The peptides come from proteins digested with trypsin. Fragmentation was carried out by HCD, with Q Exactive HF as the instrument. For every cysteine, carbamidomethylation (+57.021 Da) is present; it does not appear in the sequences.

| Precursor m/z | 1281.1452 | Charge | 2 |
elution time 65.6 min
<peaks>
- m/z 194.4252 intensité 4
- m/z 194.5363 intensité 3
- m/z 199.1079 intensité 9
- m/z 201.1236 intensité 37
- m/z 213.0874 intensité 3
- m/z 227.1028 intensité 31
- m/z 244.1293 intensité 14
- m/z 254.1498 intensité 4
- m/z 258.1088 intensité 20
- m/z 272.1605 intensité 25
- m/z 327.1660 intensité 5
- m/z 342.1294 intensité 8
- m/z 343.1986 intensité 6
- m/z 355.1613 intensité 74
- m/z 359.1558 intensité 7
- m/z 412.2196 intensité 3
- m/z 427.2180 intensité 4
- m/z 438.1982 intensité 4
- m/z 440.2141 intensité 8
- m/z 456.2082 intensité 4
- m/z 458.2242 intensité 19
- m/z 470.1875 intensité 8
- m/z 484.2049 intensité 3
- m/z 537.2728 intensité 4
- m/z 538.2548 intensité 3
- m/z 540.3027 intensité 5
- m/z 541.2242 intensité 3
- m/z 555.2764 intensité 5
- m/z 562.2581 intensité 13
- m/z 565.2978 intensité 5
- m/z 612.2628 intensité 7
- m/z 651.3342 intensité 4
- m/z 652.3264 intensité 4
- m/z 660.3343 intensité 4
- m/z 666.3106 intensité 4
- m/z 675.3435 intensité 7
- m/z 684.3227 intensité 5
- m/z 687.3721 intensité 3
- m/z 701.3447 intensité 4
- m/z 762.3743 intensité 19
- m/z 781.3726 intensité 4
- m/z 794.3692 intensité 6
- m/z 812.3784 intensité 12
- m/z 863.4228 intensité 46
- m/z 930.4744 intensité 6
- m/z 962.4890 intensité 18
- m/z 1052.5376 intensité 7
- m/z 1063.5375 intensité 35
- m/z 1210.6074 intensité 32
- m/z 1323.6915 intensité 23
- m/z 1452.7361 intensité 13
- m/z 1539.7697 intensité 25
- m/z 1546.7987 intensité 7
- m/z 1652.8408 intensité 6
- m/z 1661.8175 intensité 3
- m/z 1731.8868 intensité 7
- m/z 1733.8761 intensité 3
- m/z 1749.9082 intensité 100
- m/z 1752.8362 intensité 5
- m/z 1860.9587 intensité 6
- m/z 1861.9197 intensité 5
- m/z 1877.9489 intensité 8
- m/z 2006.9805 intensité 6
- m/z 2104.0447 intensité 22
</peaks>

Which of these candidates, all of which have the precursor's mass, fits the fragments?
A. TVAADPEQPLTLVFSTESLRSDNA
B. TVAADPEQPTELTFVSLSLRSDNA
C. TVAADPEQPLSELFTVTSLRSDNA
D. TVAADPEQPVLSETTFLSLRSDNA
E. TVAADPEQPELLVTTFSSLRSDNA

C; TVAADPEQPLSELFTVTSLRSDNA. How many b and y ions match? 17 for A, 17 for B, 23 for C, 17 for D and 16 for E.

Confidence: 0.99
Labelled peaks: int PE-CO at 199.1079; b2 at 201.1236; int DP at 213.0874; int PE at 227.1028; b3-H2O at 254.1498; int EQ at 258.1088; b3 at 272.1605; int DPE at 342.1294; b4 at 343.1986; int PEQ at 355.1613; int PLSE at 427.2180; b5-H2O at 440.2141; b5 at 458.2242; int DPEQ at 470.1875; b6-H2O at 537.2728; int PLSEL at 540.3027; b6 at 555.2764; y5 at 562.2581; int PEQPL at 565.2978; int PEQPLS at 652.3264; b7-H2O at 666.3106; y6 at 675.3435; b7 at 684.3227; int PLSELF at 687.3721; y7 at 762.3743; b8-H2O at 794.3692; b8 at 812.3784; y8 at 863.4228; y17-H2O^2 at 930.4744; y9 at 962.4890; y19^2 at 1052.5376; y10 at 1063.5375; y11 at 1210.6074; y12 at 1323.6915; y13 at 1452.7361; y14 at 1539.7697; y15 at 1652.8408; y16-H2O at 1731.8868; y16 at 1749.9082; y17 at 1877.9489; y18 at 2006.9805; y19 at 2104.0447